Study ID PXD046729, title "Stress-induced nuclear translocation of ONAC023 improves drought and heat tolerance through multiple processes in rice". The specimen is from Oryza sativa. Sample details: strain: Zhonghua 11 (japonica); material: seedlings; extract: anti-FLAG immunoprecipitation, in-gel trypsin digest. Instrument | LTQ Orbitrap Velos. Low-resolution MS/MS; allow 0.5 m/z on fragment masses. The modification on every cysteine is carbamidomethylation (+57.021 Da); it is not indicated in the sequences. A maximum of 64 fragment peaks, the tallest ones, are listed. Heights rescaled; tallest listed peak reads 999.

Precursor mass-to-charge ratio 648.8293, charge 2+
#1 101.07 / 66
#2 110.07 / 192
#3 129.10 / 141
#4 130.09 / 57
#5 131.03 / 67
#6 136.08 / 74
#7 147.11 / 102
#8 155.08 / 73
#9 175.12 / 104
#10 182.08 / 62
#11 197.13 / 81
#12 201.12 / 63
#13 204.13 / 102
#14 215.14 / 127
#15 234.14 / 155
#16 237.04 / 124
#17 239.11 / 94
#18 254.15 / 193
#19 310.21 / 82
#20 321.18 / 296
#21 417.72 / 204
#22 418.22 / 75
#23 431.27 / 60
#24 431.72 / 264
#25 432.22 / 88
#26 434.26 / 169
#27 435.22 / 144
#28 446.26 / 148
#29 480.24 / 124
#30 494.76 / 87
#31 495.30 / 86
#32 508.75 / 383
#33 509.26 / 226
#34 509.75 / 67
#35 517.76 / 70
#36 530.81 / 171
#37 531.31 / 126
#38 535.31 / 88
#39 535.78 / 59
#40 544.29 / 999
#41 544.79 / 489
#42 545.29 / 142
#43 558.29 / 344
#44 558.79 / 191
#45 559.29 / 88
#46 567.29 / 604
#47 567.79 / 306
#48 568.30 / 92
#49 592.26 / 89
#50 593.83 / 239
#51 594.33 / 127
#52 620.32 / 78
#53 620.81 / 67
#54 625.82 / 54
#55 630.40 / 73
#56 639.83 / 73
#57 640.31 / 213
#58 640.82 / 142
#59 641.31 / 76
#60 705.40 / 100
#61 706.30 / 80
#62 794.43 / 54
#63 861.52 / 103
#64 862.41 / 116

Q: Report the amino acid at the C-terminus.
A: It is arginine (R).

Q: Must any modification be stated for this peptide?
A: Yes. The peptide carries the following: phosphorylation on T1.

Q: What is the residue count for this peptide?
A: The peptide has 11 residues.

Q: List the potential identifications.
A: T[+79.9663]RPVGFLEAAR (firm, 99%)

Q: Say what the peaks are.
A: [(175.12, "y1"), (446.26, "y4"), (862.41, "y8"), (431.72, "y8^2+"), (480.24, "y9^2+"), (558.29, "y10^2+"), (321.18, "b2-NH3"), (418.22, "b3-NH3"), (310.21, "a2"), (639.83, "precursor-H2O^2+")]

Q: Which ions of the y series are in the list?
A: y1, y4, y8, y9 and y10.

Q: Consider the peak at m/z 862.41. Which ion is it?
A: The signal at m/z 862.41 is annotated y8: the last 8 residues (VGFLEAAR), charge 1+.